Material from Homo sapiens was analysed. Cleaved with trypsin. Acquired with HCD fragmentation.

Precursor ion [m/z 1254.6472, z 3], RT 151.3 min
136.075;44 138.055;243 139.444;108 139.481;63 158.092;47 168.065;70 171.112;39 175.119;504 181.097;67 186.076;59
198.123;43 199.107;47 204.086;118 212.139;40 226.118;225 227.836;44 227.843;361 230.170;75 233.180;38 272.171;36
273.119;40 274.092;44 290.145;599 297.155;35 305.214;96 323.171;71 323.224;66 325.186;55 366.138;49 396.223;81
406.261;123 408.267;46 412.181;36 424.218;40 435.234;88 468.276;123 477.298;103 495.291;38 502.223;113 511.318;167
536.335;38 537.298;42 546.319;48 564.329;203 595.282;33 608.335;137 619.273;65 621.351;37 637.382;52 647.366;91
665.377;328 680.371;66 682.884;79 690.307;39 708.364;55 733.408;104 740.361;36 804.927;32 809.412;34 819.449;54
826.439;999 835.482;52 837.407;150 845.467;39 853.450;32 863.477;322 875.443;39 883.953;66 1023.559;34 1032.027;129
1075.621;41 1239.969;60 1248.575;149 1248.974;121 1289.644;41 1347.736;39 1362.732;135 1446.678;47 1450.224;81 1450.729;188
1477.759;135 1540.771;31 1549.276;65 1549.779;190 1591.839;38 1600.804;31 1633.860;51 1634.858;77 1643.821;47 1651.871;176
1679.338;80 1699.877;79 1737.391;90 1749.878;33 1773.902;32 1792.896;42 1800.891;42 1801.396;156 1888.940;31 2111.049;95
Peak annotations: 175.119 -> y1, 290.145 -> y2, 502.223 -> y4, 682.884 -> y12²⁺, 733.408 -> y13²⁺, 1651.871 -> y15, 826.439 -> y15²⁺, 883.953 -> y16²⁺, 1032.027 -> y19²⁺, 1450.224 -> y28²⁺, 1549.276 -> y30²⁺, 406.261 -> b1, 477.298 -> b2, 564.329 -> b3, 665.377 -> b4, 863.477 -> b6, 1699.877 -> b15, 2111.049 -> b19, 158.092 -> y1-NH3, 273.119 -> y2-NH3, 740.361 -> y6-NH3, 853.450 -> y7-NH3, 1023.559 -> y9-NH3, 1347.736 -> y12-NH3, 1633.860 -> y15-H2O, 1634.858 -> y15-NH3, 1749.878 -> y16-NH3, 875.443 -> y16-NH3²⁺, 1540.771 -> y30-NH3²⁺, 546.319 -> b3-H2O, 647.366 -> b4-H2O, 845.467 -> b6-H2O, 536.335 -> a3, 637.382 -> a4, 835.482 -> a6, 1248.974 -> p-NH3³⁺, 171.112 -> int. GL, 181.097 -> int. TP-H2O, 198.123 -> int. PQ-CO, 199.107 -> int. TP, 226.118 -> int. PQ, 297.155 -> int. PQA, 323.171 -> int. PPQ, 325.186 -> int. PQV, 396.223 -> int. PQVA, 412.181 -> int. PQAN[+0.9840], 424.218 -> int. TPPQ, 495.291 -> int. PQVAV, 305.214 -> whole tag, 1450.729 -> y28²⁺ iso1, 1549.779 -> y30²⁺ iso1
Top hit: [+304.2071]-TASTPTPPQTGGGLEPQAN[+0.9840]GETPQVAVIVRPDDR 90%
Chemical formula: C154[13C]7H262N44[15N]2O57
Precursor error: +0.1 ppm
Intensity explained: 62%
Backbone bonds with an ion: 13 of 33
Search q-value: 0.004
Neutral mass: 3760.920 Da
Stretches of unproven order: P5-T6, P7-E15, P16-A18, G20-E21, P23-R30, P31-D32